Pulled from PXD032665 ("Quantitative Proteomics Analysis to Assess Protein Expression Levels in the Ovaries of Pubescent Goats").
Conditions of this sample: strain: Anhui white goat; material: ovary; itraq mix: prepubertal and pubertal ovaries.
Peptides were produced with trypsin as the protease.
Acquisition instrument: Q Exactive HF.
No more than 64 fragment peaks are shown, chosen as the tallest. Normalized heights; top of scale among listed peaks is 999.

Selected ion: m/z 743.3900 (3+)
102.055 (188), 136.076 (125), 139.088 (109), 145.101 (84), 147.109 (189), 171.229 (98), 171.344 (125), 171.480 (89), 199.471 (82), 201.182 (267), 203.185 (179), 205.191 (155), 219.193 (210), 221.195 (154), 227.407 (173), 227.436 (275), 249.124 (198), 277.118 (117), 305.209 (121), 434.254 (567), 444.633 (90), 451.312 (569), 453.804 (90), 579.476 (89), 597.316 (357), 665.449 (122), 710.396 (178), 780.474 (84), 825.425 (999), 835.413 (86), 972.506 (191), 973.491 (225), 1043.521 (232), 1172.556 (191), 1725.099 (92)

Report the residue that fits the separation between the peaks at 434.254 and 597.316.
Gap 163.062: tyrosine (Y), residue mass 163.063.

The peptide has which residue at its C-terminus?
K (lysine).

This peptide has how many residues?
It contains 13 residues.

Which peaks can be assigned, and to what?
451.312 = y1; 665.449 = y3; 780.474 = y4; 434.254 = b1; 597.316 = b2; 710.396 = b3; 825.425 = b4; 972.506 = b5; 1043.521 = b6; 1172.556 = b7; 249.124 = int. EF-CO; 277.118 = int. EF; 102.055 = imm E; 136.076 = imm Y; 305.209 = tag ion

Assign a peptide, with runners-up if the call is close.
1. [iTRAQ8plex]-EYLDFAEFEDTLK[iTRAQ8plex]: 99%

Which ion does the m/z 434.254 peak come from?
m/z 434.254 = b1; the first residue (E), charge 1+.

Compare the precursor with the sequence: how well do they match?
Computed m/z 743.3909, giving -1.3 ppm error.

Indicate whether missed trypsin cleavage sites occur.
Zero missed sites.